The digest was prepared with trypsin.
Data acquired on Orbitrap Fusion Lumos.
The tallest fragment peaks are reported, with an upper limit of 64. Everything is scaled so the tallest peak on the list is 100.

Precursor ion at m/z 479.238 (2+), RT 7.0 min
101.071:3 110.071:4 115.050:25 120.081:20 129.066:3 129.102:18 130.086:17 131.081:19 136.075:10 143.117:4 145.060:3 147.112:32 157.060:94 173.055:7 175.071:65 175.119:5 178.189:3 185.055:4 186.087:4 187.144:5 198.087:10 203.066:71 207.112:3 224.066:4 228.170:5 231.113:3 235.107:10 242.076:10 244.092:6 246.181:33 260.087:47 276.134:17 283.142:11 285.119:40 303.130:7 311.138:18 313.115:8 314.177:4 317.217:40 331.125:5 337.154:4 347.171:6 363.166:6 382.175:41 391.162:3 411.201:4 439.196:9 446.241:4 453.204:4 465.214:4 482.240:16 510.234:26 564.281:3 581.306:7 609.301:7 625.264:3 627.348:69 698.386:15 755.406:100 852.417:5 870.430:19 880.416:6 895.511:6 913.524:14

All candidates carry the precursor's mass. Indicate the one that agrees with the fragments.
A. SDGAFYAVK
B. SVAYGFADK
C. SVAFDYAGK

Answer: A

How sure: 99%
Peak assignments: int(GA-CO) = 101.071, F immonium = 120.081, int(GA) = 129.066, y(1)-H2O = 129.102, y(1)-NH3 = 130.086, Y immonium = 136.075, int(DG-CO) = 145.060, y(1) = 147.112, int(DG) = 173.055, a(2) = 175.071, b(2)-H2O = 185.055, b(2) = 203.066, int(YA-CO) = 207.112, y(2)-H2O = 228.170, int(YA) = 235.107, b(3)-H2O = 242.076, int(DGA) = 244.092, y(2) = 246.181, b(3) = 260.087, int(GAF) = 276.134, int(FY-CO) = 283.142, a(4) = 303.130, int(FY) = 311.138, b(4)-H2O = 313.115, y(5)^2 = 314.177, y(3) = 317.217, b(4) = 331.125, int(AFY) = 382.175, int(DGAF) = 391.162, int(GAFY) = 439.196, y(5) = 627.348, y(6) = 698.386, y(7) = 755.406, y(8)-H2O = 852.417, y(8) = 870.430